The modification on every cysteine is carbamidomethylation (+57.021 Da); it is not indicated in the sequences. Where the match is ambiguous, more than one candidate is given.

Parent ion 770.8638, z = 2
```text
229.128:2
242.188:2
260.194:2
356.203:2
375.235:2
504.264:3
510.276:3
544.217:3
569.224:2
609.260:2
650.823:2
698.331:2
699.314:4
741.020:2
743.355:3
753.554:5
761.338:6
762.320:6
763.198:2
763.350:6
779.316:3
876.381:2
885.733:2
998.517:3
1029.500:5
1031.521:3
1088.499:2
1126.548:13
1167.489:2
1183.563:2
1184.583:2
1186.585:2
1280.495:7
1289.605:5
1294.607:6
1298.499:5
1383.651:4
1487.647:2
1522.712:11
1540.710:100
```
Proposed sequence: HNYEGPETHTSLR, 90%
Mods: none
Molecular formula: C65H97N21O23
Explained intensity: 50%
Backbone bonds with an ion: 4 of 12
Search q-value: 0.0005
Order not fixed by the main ion series: H1-N2, G5-T10, S11-R13
Peak annotations:
- 375.235: y3
- 1126.548: y10
- 1289.605: y11
- 544.217: b4
- 1540.710: prec

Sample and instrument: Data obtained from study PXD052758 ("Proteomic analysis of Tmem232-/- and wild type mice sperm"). Organism: Mus musculus. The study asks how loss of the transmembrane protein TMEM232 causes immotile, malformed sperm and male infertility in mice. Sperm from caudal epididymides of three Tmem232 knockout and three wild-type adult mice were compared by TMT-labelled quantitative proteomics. Recorded for this sample: material: sperm from caudal epididymis; time: 8 weeks old; multiplexed genotypes: Tmem232 knockout and wild type. The proteins underwent trypsin digestion. The instrument used was timsTOF Pro. Processing: isotope clusters collapsed and converted to charge 1; other peaks left as measured.